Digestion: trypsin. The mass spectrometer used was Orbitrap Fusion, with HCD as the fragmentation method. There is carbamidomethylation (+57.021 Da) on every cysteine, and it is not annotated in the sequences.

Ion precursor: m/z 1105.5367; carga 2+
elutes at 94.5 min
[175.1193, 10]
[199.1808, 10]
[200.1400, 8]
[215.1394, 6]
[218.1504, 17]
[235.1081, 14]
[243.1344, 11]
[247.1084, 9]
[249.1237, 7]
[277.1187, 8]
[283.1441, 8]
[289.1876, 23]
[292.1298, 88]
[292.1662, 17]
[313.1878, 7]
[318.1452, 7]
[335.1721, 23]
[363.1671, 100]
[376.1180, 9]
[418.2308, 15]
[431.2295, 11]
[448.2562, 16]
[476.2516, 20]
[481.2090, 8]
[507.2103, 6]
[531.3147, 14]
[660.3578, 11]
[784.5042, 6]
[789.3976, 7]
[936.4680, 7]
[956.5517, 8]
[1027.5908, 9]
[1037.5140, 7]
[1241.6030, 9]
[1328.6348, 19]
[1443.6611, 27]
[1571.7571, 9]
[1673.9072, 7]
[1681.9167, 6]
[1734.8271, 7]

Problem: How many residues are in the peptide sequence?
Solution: Residue count: 20.

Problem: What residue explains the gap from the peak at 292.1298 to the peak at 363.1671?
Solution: Here the gap is 71.0373, a match for alanine (A) with its residue mass of 71.0371.

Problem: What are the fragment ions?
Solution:
218.1504 → y2
289.1876 → y3
418.2308 → y4
531.3147 → y5
660.3578 → y6
789.3976 → y7
936.4680 → y8
1037.5140 → y9
1241.6030 → y11
1328.6348 → y12
1443.6611 → y13
1571.7571 → y14
1734.8271 → y15
292.1298 → b3
363.1671 → b4
476.2516 → b5
200.1400 → y2-H2O
335.1721 → a4
448.2562 → a5
215.1394 → internal EL-CO
235.1081 → internal AY
243.1344 → internal EL
249.1237 → internal FT
277.1187 → internal FE
292.1662 → internal YK
507.2103 → internal TFEE

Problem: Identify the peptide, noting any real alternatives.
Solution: GAYAIYKDSGFTFEELEAAK
Match probability: 99%

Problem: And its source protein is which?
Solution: Glutamate dehydrogenase (gluD, D5RE87), residues 249 to 268.

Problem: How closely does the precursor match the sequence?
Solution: A theoretical m/z of 1105.5362 puts the error at +0.4 ppm.

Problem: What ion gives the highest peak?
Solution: m/z: 363.1671 | Ion: b4 | Description: the first 4 residues (GAYA), charge 1+

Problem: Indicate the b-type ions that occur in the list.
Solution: b3, b4 and b5.